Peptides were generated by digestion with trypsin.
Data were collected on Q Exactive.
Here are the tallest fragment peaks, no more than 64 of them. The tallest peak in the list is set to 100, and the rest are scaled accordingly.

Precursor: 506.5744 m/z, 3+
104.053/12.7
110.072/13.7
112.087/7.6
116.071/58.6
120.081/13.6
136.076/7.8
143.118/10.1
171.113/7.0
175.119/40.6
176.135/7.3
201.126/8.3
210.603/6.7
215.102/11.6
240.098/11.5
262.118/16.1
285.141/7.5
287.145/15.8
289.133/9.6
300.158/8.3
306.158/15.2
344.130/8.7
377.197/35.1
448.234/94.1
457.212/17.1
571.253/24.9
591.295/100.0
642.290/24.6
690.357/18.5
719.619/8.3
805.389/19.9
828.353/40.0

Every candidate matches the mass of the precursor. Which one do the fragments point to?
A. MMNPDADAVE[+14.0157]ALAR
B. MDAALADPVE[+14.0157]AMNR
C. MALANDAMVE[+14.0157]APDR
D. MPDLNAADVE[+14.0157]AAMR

Best fit: D

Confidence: 90%
Fragment ions:
| m/z | ion |
|---|---|
| 591.30 | y5 |
| 448.23 | y4 |
| 175.12 | y1 |
| 828.35 | b8 |
| 377.20 | y3 |
| 571.25 | b5 |
| 642.29 | b6 |
| 805.39 | y7 |
| 690.36 | y6 |
| 457.21 | b4 |
| 287.15 | y5-H2O++ |
| 306.16 | y2 |
| 104.05 | imm. M |
| 215.10 | internal DV |
| 289.13 | y2-NH3 |
| 344.13 | b3 |
| 112.09 | imm. R-NH3 |